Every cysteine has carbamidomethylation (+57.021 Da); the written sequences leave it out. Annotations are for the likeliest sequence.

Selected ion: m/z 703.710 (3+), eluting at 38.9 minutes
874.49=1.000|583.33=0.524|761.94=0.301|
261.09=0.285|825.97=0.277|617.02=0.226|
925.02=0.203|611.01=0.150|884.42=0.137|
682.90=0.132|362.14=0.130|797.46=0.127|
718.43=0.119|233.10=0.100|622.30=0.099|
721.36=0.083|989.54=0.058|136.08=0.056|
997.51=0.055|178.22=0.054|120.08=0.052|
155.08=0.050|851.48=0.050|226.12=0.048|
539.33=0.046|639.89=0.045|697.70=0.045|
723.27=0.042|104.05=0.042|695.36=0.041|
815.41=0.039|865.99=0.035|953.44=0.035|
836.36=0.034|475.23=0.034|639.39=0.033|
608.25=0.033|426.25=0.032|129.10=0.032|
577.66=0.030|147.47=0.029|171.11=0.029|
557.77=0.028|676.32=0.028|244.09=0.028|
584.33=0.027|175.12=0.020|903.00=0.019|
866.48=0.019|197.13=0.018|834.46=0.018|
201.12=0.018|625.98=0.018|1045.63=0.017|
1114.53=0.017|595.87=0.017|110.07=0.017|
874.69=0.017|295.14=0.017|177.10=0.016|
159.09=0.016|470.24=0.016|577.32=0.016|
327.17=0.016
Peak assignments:
874.49	y18 2+
583.33	y18 3+
761.94	y15 2+
261.09	b2
825.97	y17 2+
617.02	y19 3+
925.02	y19 2+
682.90	y13 2+
362.14	b3
797.46	y16 2+
718.43	y14 2+
233.10	a2
989.54	y20 2+
155.08	int. PG
851.48	y8
226.12	int. PGA
539.33	y10 2+
639.89	y12 2+ iso1
104.05	immonium M
639.39	y12 2+
426.25	y8 2+
175.12	y1
834.46	y8-NH3
201.12	int. SL
595.87	y11 2+
327.17	int. TPGA
Candidate peptides:
- METPGASASSLLLPAASRPPR (99%)
Mods: none
Elemental formula: C90H153N27O29S
Intensity explained: 73%
Precursor neutral mass: 2108.108 Da
Residues whose order the peaks leave open: P14-P20

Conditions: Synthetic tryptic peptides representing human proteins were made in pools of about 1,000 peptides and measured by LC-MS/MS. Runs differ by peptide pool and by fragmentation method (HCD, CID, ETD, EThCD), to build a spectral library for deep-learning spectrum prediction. Sample conditions: run type: standard; material: synthetic tryptic peptide pool. Spectra from Orbitrap Fusion ETD, fragmentation method HCD. The peptides are synthetic standards.